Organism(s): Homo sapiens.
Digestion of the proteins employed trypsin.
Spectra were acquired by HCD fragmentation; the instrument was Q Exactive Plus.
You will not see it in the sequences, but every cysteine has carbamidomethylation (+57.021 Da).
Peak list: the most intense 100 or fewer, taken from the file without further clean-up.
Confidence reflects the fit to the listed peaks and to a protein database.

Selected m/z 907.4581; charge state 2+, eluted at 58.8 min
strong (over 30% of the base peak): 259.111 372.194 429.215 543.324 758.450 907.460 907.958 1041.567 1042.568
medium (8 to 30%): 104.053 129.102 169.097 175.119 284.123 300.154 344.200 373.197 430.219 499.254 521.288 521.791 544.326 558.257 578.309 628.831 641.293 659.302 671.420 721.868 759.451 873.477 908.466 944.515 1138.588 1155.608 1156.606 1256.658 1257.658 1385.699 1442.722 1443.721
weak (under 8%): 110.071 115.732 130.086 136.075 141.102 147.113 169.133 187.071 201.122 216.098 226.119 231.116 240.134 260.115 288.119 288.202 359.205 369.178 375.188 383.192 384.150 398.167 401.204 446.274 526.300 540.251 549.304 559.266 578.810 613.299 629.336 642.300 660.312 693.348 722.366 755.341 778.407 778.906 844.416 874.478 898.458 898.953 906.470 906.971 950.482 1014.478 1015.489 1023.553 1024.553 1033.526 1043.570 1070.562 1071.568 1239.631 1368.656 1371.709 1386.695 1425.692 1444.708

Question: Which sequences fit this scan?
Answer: {"(+27.99)-VMLGETNPADSKPGTIR": "high"}

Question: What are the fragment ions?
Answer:
  104.053 M immonium
  141.102 internal PA-28
  169.097 internal PA
  175.119 y(1)
  187.071 internal GE
  216.098 internal TN
  231.116 a(2)
  259.111 b(2)
  260.115 b(2) isotope
  284.123 internal PAD
  288.119 internal GET
  288.202 y(2)
  300.154 internal LGE
  344.200 a(3)
  372.194 b(3)
  373.197 b(3) isotope
  398.167 internal NPAD
  401.204 internal LGET
  429.215 b(4)
  430.219 b(4) isotope
  446.274 y(4)
  499.254 internal PADSK
  521.288 y(10)^2
  521.791 y(10)^2 isotope
  526.300 y(5)-17
  540.251 b(5)-18
  543.324 y(5)
  544.326 y(5) isotope
  558.257 b(5)
  578.309 y(11)^2
  578.810 y(11)^2 isotope
  628.831 y(12)^2
  629.336 y(12)^2 isotope
  641.293 b(6)-18
  642.300 b(6)-18 isotope
  659.302 b(6)
  671.420 y(6)
  693.348 y(13)^2
  721.868 y(14)^2
  722.366 y(14)^2 isotope
  755.341 b(7)-18
  758.450 y(7)
  759.451 y(7) isotope
  778.407 y(15)^2
  778.906 y(15)^2 isotope
  873.477 y(8)
  874.478 y(8) isotope
  898.458 parent-18^2
  898.953 parent-17^2
  907.460 parent^2
  907.958 parent^2 isotope
  908.466 parent^2 2nd isotope
  944.515 y(9)
  1023.553 y(10)-18
  1024.553 y(10)-18 isotope
  1041.567 y(10)
  1042.568 y(10) isotope
  1043.570 y(10) 2nd isotope
  1138.588 y(11)-17
  1155.608 y(11)
  1156.606 y(11) isotope
  1239.631 y(12)-17
  1256.658 y(12)
  1257.658 y(12) isotope
  1368.656 b(13)
  1385.699 y(13)
  1386.695 y(13) isotope
  1442.722 y(14)
  1443.721 y(14) isotope

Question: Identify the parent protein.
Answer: Putative nucleoside diphosphate kinase (NME2P1, O60361), residues 74 to 90 (other genes whose proteins hold it: 2).